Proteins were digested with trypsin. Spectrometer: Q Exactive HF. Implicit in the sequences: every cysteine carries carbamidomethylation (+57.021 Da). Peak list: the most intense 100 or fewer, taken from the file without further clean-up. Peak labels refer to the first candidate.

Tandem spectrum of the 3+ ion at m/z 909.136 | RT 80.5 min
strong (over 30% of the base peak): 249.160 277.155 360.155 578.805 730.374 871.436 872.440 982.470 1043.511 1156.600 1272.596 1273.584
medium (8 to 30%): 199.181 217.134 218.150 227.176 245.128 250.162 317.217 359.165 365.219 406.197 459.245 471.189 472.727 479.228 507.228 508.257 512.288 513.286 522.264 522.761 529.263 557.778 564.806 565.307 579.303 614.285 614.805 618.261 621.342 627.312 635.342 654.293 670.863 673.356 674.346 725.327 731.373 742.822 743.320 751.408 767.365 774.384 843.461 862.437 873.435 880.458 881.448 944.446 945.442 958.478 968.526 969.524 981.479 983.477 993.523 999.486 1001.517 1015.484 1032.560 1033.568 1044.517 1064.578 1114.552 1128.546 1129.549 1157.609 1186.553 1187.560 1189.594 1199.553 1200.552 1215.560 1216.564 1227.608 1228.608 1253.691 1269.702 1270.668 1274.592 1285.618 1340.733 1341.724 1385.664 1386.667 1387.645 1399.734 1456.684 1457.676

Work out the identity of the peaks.
y2 = 218.15, y3 = 365.22, y4 = 512.29, y5 = 627.31, y6 = 774.38, y7 = 871.44, y8 = 999.49, y9 = 1128.55, y10 = 1215.56, y11 = 1272.60, y12 = 1385.66, y13 = 1456.68, b2 = 277.16, b3 = 406.20, b8 = 944.45, b8++ = 472.73, b9 = 1043.51, b9++ = 522.26, b10 = 1156.60, b10++ = 578.81, b11 = 1269.70, b11++ = 635.34, b12 = 1340.73, b12++ = 670.86, y8-H2O = 981.48, y8-NH3 = 982.47, a2 = 249.16, LI-CO internal = 199.18, PF-CO internal = 217.13, LI internal = 227.18, PF internal = 245.13, PFD internal = 360.16, PFDF internal = 507.23, PFDFF internal = 654.29, PFDFFA internal = 725.33, a2 isotope = 250.16, b9++ isotope = 522.76, b10++ isotope = 579.30, y7 isotope = 872.44, y7 2nd isotope = 873.44, b8 isotope = 945.44, y8-NH3 isotope = 983.48, b9 isotope = 1044.52, y9 isotope = 1129.55, b10 isotope = 1157.61, y10 isotope = 1216.56, y12 isotope = 1386.67, y13 isotope = 1457.68

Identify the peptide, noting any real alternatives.
1) YLESKHDAVLIAIGSEQPFDFFAK	0.99